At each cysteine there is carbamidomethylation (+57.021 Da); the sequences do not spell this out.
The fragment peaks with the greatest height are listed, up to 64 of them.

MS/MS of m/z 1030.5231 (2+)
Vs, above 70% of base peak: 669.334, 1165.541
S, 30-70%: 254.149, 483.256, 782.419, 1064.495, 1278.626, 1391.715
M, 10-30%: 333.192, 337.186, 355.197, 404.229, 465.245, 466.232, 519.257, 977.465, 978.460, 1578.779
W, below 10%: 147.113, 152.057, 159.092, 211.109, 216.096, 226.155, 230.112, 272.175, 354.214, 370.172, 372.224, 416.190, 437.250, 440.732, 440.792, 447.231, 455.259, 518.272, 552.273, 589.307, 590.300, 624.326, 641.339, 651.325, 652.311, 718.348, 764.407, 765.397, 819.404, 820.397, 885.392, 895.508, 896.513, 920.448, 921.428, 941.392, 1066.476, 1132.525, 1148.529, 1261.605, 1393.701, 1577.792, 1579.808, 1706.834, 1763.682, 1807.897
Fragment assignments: {"147.113": "y1 +K", "718.348": "y6", "1278.626": "y11", "1391.715": "y12 +L", "669.334": "b6", "782.419": "b7 +L", "1261.605": "y11-NH3", "651.325": "b6-H2O", "652.311": "b6-NH3", "764.407": "b7-H2O", "765.397": "b7-NH3", "641.339": "a6"}
Sequences that fit:
  NPTPMKLSTMIQLEEAEK (60%)

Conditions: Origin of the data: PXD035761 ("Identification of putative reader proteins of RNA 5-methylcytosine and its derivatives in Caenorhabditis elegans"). The sample is from Caenorhabditis elegans. Conditions of this sample: material: whole worm lysate, RNA bait pulldown; time: gravid adult; medium: NGM plates with E. coli HB101. Enzymatic digestion was performed using trypsin. Measured on Q Exactive. Fragment peaks have been charge-reduced to 1+ wherever their charge could be determined.